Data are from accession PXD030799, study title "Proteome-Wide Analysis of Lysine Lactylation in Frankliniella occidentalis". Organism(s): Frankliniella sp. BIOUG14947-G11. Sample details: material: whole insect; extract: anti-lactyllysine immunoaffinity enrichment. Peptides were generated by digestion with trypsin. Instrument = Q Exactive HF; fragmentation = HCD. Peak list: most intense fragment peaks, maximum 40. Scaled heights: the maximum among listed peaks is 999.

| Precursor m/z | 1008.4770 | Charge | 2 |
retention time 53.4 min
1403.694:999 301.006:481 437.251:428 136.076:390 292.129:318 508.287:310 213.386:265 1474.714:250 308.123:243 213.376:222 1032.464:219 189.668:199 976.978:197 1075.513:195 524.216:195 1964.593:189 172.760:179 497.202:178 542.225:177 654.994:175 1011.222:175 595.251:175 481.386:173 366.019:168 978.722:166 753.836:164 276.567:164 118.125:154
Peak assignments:
ion	m/z
y4+	437.251
y5+ +A	508.287
y14+	1403.694
b3+ +SYG	308.123
b5+ +YA	542.225
b5-H2O+	524.216
b6-H2O+	595.251
int GYA	292.129
imm. Y	136.076
Suggested sequence: SYGYAAPAYTSAYAAAPLAH
How sure: good
Modified residues: none | Formula: C94H130N22O28 | Mass error: -1.5 ppm | Explained intensity: 45% | Measured neutral mass: 2014.939 Da